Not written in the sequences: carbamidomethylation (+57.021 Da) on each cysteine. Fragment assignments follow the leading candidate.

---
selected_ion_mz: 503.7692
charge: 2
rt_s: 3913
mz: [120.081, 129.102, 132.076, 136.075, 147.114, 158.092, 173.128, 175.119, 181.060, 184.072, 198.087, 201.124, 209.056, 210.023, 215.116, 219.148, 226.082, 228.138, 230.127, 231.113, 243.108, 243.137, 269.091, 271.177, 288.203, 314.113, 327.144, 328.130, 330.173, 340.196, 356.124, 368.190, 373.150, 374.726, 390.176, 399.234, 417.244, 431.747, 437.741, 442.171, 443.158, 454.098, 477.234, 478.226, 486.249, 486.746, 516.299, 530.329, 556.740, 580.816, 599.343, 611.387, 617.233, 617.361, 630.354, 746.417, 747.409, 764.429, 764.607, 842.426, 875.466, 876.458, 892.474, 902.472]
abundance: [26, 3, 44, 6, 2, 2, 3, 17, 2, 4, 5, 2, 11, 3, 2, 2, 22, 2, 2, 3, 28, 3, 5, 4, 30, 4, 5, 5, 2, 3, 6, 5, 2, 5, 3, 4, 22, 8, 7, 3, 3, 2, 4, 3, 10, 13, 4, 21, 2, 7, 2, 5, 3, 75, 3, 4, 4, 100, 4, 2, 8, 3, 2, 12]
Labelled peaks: 175.119 [y1 +R], 288.203 [y2 +I], 530.329 [y4 +EI], 617.361 [y5 +S], 764.429 [y6 +F], 243.108 [b2 +NQ], 390.176 [b3 +F], 158.092 [y1-NH3], 271.177 [y2-NH3], 746.417 [y6-H2O], 747.409 [y6-NH3], 875.466 [y7-NH3], 437.741 [y7-H2O++], 226.082 [b2-NH3], 373.150 [b3-NH3], 215.116 [a2], 477.234 [int. FSEI], 120.081 [immonium F]
Candidate: NQFSEIIR
Match confidence: 0.70
Competing matches: none of these (0.30)
Observed mass: 1005.524 Da

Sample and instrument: organism=Homo sapiens. Experimental condition: material: L-PRF conditioned medium; extract: conditioned medium, 3 kDa ultrafiltration. Proteins were proteolysed with trypsin. The peptide ions were fragmented by HCD; the mass spectrometer was LTQ Orbitrap Elite.